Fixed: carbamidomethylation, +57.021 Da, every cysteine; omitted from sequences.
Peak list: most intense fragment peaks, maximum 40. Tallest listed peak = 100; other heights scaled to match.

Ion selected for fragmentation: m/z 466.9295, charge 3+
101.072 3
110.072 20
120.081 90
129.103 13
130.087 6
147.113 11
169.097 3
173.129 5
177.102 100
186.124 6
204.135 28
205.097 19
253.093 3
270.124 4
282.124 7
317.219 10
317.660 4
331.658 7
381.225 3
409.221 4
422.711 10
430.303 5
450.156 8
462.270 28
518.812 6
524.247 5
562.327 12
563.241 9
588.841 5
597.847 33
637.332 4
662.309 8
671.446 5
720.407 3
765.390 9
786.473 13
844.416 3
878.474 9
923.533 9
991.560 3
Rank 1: GFASLHDLQLLGK
Probability: 99%
PTMs: none; Mass error: -0.0 ppm; Intensity explained: 81%; Bonds covered: 10 of 12; Protein match: Apolipoprotein B-100 (APOB, P04114); Location: 785-797; Organism: Homo sapiens; Neutral mass: 1397.767 Da; Residues whose order the peaks leave open: G1-F2, L8-Q9
Matched peaks:
101.072 → imm(Q)
110.072 → imm(H)
120.081 → imm(F)
129.103 → y1-H2O
130.087 → y1-NH3
147.113 → y1
177.102 → a2
186.124 → y2-H2O
204.135 → y2
205.097 → b2
253.093 → internal HD
317.219 → y3
409.221 → internal ASLH
430.303 → y4
462.270 → y8 2+
518.812 → y9 2+
562.327 → y10 2+
588.841 → y11-H2O 2+
597.847 → y11 2+
671.446 → y6
786.473 → y7
923.533 → y8

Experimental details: Origin (species): Homo sapiens. Experimental condition: material: blood plasma. Ions fragmented via HCD.